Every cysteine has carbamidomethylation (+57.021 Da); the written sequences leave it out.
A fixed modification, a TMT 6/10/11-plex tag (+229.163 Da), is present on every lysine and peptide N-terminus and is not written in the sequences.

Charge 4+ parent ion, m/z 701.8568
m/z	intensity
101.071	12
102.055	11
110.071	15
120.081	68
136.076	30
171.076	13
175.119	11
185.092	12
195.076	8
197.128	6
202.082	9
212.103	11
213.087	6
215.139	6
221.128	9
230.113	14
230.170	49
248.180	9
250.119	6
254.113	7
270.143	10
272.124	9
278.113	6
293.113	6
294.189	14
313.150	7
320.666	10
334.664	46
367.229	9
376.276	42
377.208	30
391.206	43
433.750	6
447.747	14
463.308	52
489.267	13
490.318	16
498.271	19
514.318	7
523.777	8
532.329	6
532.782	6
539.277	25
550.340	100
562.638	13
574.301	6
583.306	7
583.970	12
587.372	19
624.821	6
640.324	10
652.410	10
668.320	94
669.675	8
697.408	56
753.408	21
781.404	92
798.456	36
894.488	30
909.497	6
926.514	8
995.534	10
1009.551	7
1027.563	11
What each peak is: y1 +K 376.276, y2 +S 463.308, y3 +S 550.340, y4 +F 697.408, y5 +T 798.456, y6 +Q 926.514, y7 +T 1027.563, b1 +H 367.229, b3 +GD 539.277, b3^2+ 270.143, b4 +E 668.320, b4^2+ 334.664, b5 +I 781.404, b5^2+ 391.206, b6 +I 894.488, b6^2+ 447.747, b7 +T 995.534, b7^2+ 498.271, y3-H2O 532.329, y7-H2O 1009.551, b7-H2O^2+ 489.267, b8-H2O^2+ 532.782, b9-H2O^2+ 583.306, a4 640.324, a5 753.408, int IT-H2O 197.128, int SN 202.082, int TQ-H2O 212.103, int IT 215.139, int TQ 230.113, int NY-CO 250.119, int NY 278.113, int YE 293.113, Imm-Q 101.071, Imm-E 102.055, Imm-H 110.071, Imm-F 120.081, Imm-Y 136.076, tag ion 230.170
Proposed sequence: HGDEIITSTTSNYETQTFSSK (99%)
Monoisotopic mass: 2803.3918 Da | Share of listed intensity explained: 80% | Backbone bonds with an ion: 13 of 20 | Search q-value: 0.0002 | Taxon: Rattus norvegicus | Precursor neutral mass: 2803.398 Da

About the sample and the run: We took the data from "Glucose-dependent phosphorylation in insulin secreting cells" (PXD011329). Organism(s): Rattus norvegicus. The sample: strain: INS-1E; material: cell lysate; medium: Krebs-Ringer bicarbonate HEPES buffer; extract: TiO2 phosphopeptide-enriched; multiplexed conditions: high glucose 16.7 mM and low glucose 2.5 mM at 5, 30 and 60 min. Digest: trypsin. Spectrometer: LTQ Orbitrap Elite.